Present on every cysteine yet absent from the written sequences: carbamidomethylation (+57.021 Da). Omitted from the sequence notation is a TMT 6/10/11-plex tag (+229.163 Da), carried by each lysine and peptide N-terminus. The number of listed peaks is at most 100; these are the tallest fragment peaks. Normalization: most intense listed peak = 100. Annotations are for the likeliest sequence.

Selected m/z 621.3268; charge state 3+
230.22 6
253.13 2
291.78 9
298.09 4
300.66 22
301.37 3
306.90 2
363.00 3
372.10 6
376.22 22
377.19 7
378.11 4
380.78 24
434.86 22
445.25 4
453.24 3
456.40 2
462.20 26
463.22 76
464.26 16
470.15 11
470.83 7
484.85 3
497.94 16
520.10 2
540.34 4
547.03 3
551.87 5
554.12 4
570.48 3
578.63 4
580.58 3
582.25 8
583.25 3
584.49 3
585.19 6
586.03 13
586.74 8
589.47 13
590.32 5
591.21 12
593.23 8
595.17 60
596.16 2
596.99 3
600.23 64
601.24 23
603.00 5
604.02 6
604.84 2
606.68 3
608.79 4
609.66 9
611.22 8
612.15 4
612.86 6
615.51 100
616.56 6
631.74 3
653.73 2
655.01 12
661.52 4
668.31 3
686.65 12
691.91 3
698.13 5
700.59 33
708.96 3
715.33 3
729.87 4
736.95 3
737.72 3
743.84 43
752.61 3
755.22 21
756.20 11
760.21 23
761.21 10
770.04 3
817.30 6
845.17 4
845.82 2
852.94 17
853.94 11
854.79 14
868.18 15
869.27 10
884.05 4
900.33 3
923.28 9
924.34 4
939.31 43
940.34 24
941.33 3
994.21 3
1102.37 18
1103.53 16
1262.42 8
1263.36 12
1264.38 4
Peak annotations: 300.66 is y3^2+, 376.22 is y1, 380.78 is y4^2+, 434.86 is b6^2+, 462.20 is y5^2+, 463.22 is y2, 464.26 is y2 isotope, 470.15 is b7^2+, 497.94 is y6^2+, 554.12 is y7^2+, 600.23 is y3, 601.24 is y3 isotope, 609.66 is y9-NH3^2+ or y9-H2O^2+, 615.51 is prec-H2O^3+, 631.74 is b9^2+, 698.13 is b4, 700.59 is b10^2+, 743.84 is b11^2+, 755.22 is b5, 756.20 is b5 isotope, 760.21 is y4, 761.21 is y4 isotope, 868.18 is b6, 869.27 is b6 isotope, 923.28 is y5, 924.34 is y5 isotope, 939.31 is b7, 940.34 is b7 isotope, 1102.37 is b8, 1103.53 is b8 isotope, 1262.42 is b9
Match: FYSAGLAYCHSK
Assignment confidence: 99%
Modified residues: only the fixed ones | Elemental formula: C80[13C]8H130N18[15N]2O22S | Mass error: -0.7 ppm | Intensity explained: 64% | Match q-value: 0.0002 | Observed mass: 1860.959 Da

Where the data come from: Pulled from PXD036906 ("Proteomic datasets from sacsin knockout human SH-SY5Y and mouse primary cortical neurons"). Origin (species): Mus musculus. The sample was digested using trypsin. The data were collected using CID fragmentation. The fragment scans are low resolution (about ±0.5 m/z).